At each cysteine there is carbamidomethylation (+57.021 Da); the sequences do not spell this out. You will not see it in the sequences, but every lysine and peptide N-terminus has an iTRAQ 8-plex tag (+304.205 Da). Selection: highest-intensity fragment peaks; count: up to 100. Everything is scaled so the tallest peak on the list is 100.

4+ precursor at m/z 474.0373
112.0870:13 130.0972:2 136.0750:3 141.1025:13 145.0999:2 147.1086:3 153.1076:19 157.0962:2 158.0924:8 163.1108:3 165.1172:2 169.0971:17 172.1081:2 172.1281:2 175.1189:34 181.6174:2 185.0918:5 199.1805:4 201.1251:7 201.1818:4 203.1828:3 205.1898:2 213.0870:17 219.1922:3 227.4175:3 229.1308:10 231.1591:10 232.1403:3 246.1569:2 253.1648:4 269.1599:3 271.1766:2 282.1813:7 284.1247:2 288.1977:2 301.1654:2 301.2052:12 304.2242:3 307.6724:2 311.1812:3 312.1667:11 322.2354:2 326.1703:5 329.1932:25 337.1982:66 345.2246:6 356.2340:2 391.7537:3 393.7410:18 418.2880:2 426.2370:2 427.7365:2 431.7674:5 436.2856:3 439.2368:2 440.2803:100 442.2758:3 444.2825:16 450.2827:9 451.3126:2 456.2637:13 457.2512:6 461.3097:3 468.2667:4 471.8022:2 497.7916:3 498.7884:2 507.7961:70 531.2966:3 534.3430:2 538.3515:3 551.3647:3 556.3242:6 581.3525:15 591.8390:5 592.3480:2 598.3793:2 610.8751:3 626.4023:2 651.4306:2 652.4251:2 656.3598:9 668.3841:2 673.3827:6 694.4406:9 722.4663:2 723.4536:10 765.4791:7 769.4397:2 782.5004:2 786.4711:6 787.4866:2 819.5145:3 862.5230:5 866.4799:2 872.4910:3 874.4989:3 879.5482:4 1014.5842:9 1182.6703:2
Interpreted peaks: 112.0870 (imm(R-NH3)), 141.1025 (internal-PA-CO), 158.0924 (y1-NH3), 169.0971 (internal-PA), 175.1189 (y1), 185.0918 (internal-PD-CO), 213.0870 (internal-PD), 231.1591 (b1++), 232.1403 (y2), 271.1766 (b2-NH3++), 282.1813 (internal-PAI), 284.1247 (internal-DPA), 311.1812 (y3-H2O), 312.1667 (y3-NH3), 326.1703 (internal-PDI), 329.1932 (y3), 337.1982 (b3++), 356.2340 (y6++), 391.7537 (y7++), 393.7410 (b4++), 431.7674 (y8-NH3++), 440.2803 (y8++), 450.2827 (b5++), 461.3097 (b1), 468.2667 (y4-NH3), 497.7916 (y9++), 498.7884 (b6-H2O++), 507.7961 (b6++), 551.3647 (internal-PAILR), 556.3242 (b7++), 581.3525 (y5-NH3), 591.8390 (b8++), 598.3793 (y5), 610.8751 (y11++), 656.3598 (b3-NH3), 668.3841 (y12++), 673.3827 (b3), 694.4406 (y6-NH3), 765.4791 (y7-NH3), 769.4397 (b4-NH3), 782.5004 (y7), 786.4711 (b4), 862.5230 (y8-NH3), 879.5482 (y8), 1014.5842 (b6), 1182.6703 (b8)
Candidate sequences: {"RPDIIDPAILRPGR": "98%"}
Mods: only the fixed ones | Theoretical neutral mass: 1892.1263 Da | Mass error: -3.3 ppm | Matched intensity: 73% | Bond coverage: 12 of 13 | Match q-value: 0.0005

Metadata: Sample: Capra hircus. Experimental condition: strain: Anhui white goat; material: ovary; itraq mix: prepubertal and pubertal ovaries. Protease used: trypsin. MS instrument: Q Exactive HF.